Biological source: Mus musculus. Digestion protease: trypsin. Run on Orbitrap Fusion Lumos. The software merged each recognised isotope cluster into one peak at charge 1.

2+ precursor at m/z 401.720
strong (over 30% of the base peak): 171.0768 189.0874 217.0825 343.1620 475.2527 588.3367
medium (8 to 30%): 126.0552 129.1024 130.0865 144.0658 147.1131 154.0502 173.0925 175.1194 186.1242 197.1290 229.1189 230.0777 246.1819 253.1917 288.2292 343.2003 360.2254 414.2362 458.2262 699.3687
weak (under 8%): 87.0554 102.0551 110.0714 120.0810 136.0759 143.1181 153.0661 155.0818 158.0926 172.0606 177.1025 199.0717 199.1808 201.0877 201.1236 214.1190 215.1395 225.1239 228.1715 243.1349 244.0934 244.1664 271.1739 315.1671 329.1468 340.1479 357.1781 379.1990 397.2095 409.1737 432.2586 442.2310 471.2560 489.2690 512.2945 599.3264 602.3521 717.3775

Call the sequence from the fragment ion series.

The precursor ion at m/z 401.720 carries charge 2+, so its neutral mass is 801.425 Da.

The y series is read from the C-terminus and starts from water plus a proton (19.018):
y1 147.1131: +128.0953 = K
y2 246.1819: +99.0688 = V
y3 360.2254: +114.0435 = N
y4 489.2690: +129.0436 = E
y5 602.3521: +113.0831 = L/I
Subtracting the last y ion from MH+: 200.08 = a gap (could be A + E, in either order)

Combined: {200.08}LENVK. These steps give only the mass of each gap. L stands for leucine or isoleucine, which have the same mass.

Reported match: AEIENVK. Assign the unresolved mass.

200.08 Da is AE, whose residues add up to 200.080.
Whole peptide: calculated 801.423 Da, measured 801.425.

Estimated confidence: very high
Fragment assignments:
| m/z | ion |
|---|---|
| 360.2254 | y3 |
| 147.1131 | y1 |
| 246.1819 | y2 |
| 129.1024 | y1-H2O |
| 173.0925 | a2 |
| 130.0865 | y1-NH3 |
| 343.2003 | y3-NH3 |
| 102.0551 | immonium E |
| 602.3521 | y5 |
| 489.2690 | y4 |
| 87.0554 | immonium N |
| 471.2560 | y4-H2O |
| 201.0877 | b2 |
| 228.1715 | y2-H2O |